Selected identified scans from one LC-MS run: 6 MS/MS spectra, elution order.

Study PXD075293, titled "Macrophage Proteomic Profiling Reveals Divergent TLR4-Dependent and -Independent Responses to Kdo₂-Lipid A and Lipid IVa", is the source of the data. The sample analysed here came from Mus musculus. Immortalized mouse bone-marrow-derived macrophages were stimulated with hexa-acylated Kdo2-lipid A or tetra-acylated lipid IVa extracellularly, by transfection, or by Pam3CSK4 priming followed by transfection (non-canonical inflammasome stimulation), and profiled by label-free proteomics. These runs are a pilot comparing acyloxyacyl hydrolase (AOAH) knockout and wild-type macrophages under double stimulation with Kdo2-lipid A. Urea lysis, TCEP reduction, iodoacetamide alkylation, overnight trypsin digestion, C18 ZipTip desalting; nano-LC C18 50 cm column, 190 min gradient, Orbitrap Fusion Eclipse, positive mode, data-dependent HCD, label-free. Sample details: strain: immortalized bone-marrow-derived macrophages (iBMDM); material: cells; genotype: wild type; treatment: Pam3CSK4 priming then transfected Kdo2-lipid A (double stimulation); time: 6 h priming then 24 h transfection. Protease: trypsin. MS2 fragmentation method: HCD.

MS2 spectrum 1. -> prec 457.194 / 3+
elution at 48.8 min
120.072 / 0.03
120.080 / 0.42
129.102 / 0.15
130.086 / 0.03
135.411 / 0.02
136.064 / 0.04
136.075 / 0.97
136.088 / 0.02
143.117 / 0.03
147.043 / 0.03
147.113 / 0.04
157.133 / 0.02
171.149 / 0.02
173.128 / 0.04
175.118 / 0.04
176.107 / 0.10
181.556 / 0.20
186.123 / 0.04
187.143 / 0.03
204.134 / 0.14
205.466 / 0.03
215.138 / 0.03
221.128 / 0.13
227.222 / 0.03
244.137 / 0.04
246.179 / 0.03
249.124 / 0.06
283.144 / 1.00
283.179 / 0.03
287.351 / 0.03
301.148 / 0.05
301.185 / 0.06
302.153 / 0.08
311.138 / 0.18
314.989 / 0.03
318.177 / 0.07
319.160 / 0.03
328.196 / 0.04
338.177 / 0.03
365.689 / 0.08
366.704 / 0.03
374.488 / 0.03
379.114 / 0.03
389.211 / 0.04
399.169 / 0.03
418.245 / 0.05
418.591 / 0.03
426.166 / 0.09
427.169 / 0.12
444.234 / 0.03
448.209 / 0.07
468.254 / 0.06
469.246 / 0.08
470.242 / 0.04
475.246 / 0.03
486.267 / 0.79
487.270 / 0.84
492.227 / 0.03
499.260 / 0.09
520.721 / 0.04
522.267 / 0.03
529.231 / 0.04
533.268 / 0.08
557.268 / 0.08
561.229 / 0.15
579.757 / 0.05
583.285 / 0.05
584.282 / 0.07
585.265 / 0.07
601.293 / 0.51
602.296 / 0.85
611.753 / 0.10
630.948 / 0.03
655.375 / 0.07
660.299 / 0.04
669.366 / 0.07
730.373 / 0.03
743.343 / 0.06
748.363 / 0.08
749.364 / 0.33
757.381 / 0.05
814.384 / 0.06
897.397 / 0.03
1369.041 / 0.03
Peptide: FTC(+57.02)M(+15.99)AWTHDGK (90%)
Calculated monoisotopic mass: 1368.5591 Da
Organism: Mus musculus
Residues the ladder does not order: C3-M4, T7-H8
Fragment ions: {"147.11": "y1", "204.13": "y2", "319.16": "y3", "557.27": "y5", "743.34": "y6", "814.38": "y7", "561.23": "y9++", "374.49": "y9+++", "611.75": "y10++", "249.12": "b2", "129.10": "y1-H2O", "130.09": "y1-NH3", "186.12": "y2-H2O", "301.15": "y3-H2O", "529.23": "y9-CH4SO++", "579.76": "y10-CH4SO++", "221.13": "a2", "120.08": "imm F"}
Further peaks fit a co-eluting peptide: YFDPANGK (2+), giving b2 311.14, y3 318.18, b3 426.17, y5 486.27, y6 601.29, y7 748.36

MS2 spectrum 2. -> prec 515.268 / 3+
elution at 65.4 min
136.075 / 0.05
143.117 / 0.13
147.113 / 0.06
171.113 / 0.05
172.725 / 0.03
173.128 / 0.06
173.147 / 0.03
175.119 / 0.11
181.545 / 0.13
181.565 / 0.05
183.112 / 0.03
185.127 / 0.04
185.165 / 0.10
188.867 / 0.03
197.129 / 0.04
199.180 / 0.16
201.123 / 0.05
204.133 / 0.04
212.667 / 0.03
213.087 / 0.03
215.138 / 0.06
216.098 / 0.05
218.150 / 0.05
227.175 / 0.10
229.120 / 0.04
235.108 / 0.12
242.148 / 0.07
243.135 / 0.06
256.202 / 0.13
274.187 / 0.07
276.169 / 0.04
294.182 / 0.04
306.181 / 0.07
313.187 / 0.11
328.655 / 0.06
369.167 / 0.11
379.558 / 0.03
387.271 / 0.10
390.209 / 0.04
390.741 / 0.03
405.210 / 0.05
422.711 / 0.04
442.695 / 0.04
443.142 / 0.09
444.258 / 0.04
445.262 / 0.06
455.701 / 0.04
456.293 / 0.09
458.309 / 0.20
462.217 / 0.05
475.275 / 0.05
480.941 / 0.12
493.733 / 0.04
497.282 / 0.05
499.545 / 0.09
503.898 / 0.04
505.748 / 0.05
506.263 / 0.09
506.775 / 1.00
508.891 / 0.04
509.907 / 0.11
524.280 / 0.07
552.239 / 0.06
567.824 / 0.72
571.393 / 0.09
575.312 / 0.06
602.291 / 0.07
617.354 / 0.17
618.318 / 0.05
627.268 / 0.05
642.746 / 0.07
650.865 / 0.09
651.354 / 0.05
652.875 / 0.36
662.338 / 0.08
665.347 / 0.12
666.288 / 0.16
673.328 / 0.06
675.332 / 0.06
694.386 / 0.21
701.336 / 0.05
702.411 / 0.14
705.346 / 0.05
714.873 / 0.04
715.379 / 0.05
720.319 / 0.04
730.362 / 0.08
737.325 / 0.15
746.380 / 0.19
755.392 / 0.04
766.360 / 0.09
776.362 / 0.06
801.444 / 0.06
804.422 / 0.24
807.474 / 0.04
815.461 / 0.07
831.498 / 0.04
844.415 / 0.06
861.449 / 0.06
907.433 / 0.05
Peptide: AHTTLLGLANM(+15.99)ETR (90%)
Calculated monoisotopic mass: 1542.7824 Da
Organism: Mus musculus
Residues the ladder does not order: A1-L5
Fragment ions: {"175.12": "y1", "276.17": "y2", "405.21": "y3", "552.24": "y4", "666.29": "y5", "737.33": "y6", "369.17": "y6++", "907.43": "y8", "524.28": "b5", "694.39": "b7", "807.47": "b8", "602.29": "y5-CH4SO", "673.33": "y6-CH4SO"}
Further peaks fit a co-eluting peptide: QSDELALVR (2+), giving b2 216.10, y2 274.19, y3 387.27, y4 458.31, y5 571.39, y7 815.46

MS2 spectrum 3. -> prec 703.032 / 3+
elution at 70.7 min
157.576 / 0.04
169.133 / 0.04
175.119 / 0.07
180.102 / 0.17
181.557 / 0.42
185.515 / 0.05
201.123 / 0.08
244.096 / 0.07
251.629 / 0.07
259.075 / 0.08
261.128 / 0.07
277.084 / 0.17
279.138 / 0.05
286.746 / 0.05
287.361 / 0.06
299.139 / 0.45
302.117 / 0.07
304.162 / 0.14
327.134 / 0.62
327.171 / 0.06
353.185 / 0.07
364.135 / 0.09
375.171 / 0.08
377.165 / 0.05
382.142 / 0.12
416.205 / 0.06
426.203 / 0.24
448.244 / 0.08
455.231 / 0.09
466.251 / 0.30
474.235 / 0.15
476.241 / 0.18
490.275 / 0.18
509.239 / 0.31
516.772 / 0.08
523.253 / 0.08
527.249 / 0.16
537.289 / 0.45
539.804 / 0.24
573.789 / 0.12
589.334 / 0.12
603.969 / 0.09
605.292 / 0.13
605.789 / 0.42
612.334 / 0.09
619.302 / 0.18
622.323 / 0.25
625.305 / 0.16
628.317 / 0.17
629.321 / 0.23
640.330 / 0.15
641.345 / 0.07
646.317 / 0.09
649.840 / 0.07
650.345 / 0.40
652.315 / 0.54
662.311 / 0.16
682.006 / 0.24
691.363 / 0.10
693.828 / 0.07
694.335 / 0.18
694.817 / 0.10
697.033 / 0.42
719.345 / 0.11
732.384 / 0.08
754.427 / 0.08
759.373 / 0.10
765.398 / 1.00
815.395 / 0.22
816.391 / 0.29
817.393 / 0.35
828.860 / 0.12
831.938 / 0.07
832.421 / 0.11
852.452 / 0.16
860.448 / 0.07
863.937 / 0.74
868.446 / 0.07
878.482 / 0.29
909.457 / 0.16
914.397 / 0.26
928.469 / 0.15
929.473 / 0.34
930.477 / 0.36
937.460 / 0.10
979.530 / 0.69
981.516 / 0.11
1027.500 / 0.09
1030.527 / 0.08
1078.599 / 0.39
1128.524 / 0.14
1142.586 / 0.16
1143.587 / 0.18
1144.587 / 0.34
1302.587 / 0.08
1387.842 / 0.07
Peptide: QDPIRELPGPGSQLGGTAGEK (90%)
Calculated monoisotopic mass: 2106.0705 Da
Organism: Mus musculus
Residues the ladder does not order: Q1-D2, P3-L7, P8-G11, G15-K21
Fragment ions: {"619.30": "y7", "732.38": "y8", "860.45": "y9", "474.24": "y10++", "628.32": "y14++", "244.10": "b2", "852.45": "b7", "929.47": "y10-H2O", "981.52": "y20-NH3++", "466.25": "b8-H2O++", "1142.59": "b11-H2O", "1143.59": "b11-NH3", "697.03": "precursor-H2O+++", "930.48": "y10-H2O 13C"}
Further peaks fit a co-eluting peptide: YYVTIIDAPGHR (2+), giving y1 175.12, b2 327.13, b3 426.20, b4 527.25, y5 537.29, b5 640.33, y6 652.32, y7 765.40, b7 868.45, y8 878.48, y9 979.53, y10 1078.60

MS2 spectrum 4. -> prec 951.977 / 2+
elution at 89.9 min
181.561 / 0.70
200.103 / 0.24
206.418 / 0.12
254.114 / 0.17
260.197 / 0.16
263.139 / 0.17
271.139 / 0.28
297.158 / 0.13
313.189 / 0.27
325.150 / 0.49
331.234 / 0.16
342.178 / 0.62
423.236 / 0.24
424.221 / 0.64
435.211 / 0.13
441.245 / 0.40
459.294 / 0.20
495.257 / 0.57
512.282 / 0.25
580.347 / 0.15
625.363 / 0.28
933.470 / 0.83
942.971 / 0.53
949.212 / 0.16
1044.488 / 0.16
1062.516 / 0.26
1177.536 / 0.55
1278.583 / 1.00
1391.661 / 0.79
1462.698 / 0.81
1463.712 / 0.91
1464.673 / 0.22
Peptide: QAAAVALTDEPDFDGAALK (99%)
Calculated monoisotopic mass: 1901.9371 Da
Organism: Mus musculus
Residues the ladder does not order: Q1-A2, P11-D14, G15-A16, L18-K19
Fragment ions: {"260.20": "y2", "331.23": "y3", "459.29": "y5", "933.47": "y9", "1062.52": "y10", "1177.54": "y11", "1278.58": "y12", "1391.66": "y13", "1462.70": "y14", "200.10": "b2", "271.14": "b3", "342.18": "b4", "441.25": "b5", "512.28": "b6", "625.36": "b7", "1044.49": "y10-H2O", "254.11": "b3-NH3", "325.15": "b4-NH3", "423.24": "b5-H2O", "424.22": "b5-NH3", "495.26": "b6-NH3", "942.97": "precursor-H2O++", "313.19": "internal-AAAV", "1463.71": "y14 13C"}

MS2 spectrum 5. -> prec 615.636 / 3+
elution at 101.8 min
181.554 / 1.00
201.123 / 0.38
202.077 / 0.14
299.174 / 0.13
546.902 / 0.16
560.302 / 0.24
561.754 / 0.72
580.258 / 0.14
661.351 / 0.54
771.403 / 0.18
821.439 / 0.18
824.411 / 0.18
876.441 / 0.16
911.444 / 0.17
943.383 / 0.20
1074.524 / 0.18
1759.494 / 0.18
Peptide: DLTLEQAYSYTVENAK (90%)
Calculated monoisotopic mass: 1843.8840 Da
Organism: Mus musculus
Residues the ladder does not order: D1-Y8, V12-K16
Fragment ions: {"560.30": "y5", "661.35": "y6", "824.41": "y7", "911.44": "y8", "201.12": "a2"}

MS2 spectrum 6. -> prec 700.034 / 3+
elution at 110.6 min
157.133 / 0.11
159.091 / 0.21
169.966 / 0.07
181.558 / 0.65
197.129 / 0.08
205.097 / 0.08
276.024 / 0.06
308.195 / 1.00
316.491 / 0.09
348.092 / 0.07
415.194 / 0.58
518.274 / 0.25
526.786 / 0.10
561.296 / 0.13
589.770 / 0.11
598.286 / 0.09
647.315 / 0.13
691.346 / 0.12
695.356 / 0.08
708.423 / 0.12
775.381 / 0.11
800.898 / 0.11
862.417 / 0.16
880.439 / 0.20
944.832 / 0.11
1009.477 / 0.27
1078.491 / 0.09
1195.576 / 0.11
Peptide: AIPVLADVLQDTSQEPM(+15.99)VR (90%)
Calculated monoisotopic mass: 2097.0776 Da
Organism: Mus musculus
Residues the ladder does not order: A1-Q10, D11-T12, P16-R19
Fragment ions: {"518.27": "y4", "647.32": "y5", "775.38": "y6", "862.42": "y7", "1078.49": "y9", "157.13": "a2"}